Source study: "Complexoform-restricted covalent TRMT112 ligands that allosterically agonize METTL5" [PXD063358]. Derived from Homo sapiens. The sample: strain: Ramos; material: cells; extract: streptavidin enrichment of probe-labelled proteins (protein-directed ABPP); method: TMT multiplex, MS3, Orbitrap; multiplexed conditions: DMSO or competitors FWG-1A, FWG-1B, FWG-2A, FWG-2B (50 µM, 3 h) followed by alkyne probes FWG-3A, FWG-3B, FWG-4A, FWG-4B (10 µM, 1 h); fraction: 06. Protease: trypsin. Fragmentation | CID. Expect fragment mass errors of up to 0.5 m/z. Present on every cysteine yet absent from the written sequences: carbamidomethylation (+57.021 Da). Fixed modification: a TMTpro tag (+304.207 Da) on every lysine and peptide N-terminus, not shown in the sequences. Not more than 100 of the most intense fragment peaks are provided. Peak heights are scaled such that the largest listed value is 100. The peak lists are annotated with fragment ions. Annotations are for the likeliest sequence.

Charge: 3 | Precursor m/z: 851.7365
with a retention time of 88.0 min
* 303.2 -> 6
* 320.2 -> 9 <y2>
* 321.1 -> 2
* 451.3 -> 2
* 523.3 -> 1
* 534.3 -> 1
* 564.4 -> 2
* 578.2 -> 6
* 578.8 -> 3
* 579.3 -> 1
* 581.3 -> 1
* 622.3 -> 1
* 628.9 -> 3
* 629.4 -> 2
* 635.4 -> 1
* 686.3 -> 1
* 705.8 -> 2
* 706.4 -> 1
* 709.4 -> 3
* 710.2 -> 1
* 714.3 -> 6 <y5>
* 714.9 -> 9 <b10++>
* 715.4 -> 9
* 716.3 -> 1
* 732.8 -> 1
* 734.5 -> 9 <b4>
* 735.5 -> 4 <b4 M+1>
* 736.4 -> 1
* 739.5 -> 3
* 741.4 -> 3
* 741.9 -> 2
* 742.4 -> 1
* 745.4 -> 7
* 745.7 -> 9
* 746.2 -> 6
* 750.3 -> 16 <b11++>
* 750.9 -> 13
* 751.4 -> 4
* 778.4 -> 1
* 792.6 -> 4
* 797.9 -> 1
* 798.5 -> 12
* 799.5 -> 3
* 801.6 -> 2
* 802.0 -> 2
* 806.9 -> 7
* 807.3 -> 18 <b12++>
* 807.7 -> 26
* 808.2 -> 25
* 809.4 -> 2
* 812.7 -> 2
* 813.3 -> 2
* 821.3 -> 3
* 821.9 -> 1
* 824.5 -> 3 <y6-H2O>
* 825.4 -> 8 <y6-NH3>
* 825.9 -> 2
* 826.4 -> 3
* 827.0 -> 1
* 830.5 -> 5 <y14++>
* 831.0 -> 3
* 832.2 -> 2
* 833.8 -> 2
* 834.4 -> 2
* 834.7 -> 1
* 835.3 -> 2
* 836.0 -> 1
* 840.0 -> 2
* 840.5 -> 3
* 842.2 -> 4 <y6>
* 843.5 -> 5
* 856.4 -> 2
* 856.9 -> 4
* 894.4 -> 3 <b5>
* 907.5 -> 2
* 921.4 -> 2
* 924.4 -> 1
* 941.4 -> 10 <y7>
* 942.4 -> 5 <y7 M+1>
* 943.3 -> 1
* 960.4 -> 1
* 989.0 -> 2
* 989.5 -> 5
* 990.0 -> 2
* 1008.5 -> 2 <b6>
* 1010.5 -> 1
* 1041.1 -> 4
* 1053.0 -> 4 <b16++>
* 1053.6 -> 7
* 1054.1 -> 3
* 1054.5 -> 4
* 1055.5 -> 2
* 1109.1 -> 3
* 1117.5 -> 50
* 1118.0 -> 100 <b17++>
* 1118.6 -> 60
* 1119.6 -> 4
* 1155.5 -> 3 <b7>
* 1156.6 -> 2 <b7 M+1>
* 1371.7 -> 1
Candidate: TQTVCNFTDGALVQHQEWD
Confidence: very high, 99%
PTMs: only the fixed ones
Formula: C104[13C]7H166N28[15N]2O37S
Share of listed intensity explained: 36%
Bond coverage: 11 of 18
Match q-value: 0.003
Precursor neutral mass: 2552.188 Da